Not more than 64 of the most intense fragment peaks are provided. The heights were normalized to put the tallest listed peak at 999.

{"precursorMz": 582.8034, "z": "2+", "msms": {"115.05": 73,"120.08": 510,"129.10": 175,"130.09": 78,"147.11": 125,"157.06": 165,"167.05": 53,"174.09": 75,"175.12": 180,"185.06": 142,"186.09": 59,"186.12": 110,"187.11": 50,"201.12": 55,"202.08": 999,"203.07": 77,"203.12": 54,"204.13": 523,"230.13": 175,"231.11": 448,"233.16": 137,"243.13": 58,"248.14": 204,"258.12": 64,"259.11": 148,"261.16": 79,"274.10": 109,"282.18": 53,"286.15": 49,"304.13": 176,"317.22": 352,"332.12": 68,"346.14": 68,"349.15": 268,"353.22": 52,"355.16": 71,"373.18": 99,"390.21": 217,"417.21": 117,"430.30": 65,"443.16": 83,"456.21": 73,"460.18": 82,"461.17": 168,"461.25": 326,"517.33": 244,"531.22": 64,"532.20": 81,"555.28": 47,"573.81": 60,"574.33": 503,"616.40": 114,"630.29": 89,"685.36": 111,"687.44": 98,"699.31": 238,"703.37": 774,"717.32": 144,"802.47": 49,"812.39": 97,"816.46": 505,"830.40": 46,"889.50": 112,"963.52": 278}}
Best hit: SNFLELASQR, probability 99%
Mods: none
Monoisotopic mass: 1163.5935 Da
Precursor error: -1.1 ppm
Matched intensity: 48%
Bond coverage: 7 of 9
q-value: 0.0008
Neutral mass: 1163.592 Da
Residues the ladder does not order: S1-N2, S8-Q9
Identified fragments:
mz,ion
175.12,y1
390.21,y3
461.25,y4
574.33,y5
703.37,y6
816.46,y7
963.52,y8
202.08,b2
349.15,b3
286.15,y2-NH3
685.36,y6-H2O
185.06,b2-NH3
332.12,b3-NH3
174.09,a2
233.16,internal FL-CO
243.13,internal LE
261.16,internal FL
120.08,imm(F)

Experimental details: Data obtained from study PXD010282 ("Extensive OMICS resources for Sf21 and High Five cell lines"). Species listed for the study: Spodoptera frugiperda and Trichoplusia ni. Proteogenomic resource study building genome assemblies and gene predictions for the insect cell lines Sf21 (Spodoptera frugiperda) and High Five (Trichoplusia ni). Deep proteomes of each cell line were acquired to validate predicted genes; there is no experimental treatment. Sample details: strain: Sf21; material: cells; extract: tryptic peptides, high pH reversed-phase prefractionated; method: MaxQuant Andromeda peak list, HCD FTMS. The peptides result from digestion with trypsin. Charge deconvolution was applied to those fragments whose charge was readable.